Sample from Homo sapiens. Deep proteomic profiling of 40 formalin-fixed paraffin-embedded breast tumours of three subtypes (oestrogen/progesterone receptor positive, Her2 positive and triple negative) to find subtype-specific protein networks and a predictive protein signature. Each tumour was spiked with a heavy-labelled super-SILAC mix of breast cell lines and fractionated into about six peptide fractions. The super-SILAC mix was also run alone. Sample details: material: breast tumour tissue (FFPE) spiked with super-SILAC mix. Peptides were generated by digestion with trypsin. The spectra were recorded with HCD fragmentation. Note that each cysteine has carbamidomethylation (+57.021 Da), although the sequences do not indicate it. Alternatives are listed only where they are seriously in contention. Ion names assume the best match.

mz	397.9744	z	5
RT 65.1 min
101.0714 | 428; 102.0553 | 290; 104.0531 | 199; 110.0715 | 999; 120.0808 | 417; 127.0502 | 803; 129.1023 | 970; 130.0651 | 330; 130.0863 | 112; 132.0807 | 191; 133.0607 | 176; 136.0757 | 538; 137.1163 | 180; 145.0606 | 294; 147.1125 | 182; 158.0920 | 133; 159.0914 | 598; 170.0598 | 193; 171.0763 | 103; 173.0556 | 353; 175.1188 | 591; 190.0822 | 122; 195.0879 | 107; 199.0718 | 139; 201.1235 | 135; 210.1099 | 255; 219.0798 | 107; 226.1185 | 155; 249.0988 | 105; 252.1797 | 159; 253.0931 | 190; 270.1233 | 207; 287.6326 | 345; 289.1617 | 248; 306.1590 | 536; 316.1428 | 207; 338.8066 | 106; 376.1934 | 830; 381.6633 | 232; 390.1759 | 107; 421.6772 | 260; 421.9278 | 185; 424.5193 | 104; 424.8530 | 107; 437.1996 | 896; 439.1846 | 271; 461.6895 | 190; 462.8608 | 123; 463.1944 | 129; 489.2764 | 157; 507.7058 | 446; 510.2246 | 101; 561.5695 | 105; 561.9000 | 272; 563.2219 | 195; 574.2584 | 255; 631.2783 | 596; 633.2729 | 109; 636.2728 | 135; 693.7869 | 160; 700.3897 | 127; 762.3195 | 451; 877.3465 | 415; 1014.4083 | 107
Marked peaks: 175.1188: y1, 306.1590: y2, 437.1996: y3, 574.2584: y4, 287.6326: y4^2+, 631.2783: y5, 316.1428: y5^2+, 762.3195: y6, 381.6633: y6^2+, 877.3465: y7, 1014.4083: y8, 507.7058: y8^2+, 338.8066: y8^3+, 636.2728: y10^2+, 424.5193: y10^3+, 693.7869: y11^2+, 462.8608: y11^3+, 158.0920: y1-NH3, 563.2219: y9-H2O^2+, 145.0606: internal GD-CO, 173.0556: internal GD, 195.0879: internal GH, 253.0931: internal HD, 101.0714: Imm-Q, 104.0531: Imm-M, 110.0715: Imm-H, 159.0914: Imm-W, 424.8530: y10^3+ M+1, 463.1944: y11^3+ M+1
Candidate: IGDQWDKQ(+0.98)HDMGHMMR
Certainty: 95%
Other contenders: nothing close
Modified residues: deamidation on Q8 | Formula: C82H124N26O26S3 | Precursor mass error: +0.7 ppm | Matched intensity: 52% | Organism: Homo sapiens | Observed mass: 1984.836 Da
Probably mixed in: LKLSEELSGGR (3+), giving 289.1617: y3, 376.1934: y4, 489.2764: y5, 700.3897: b6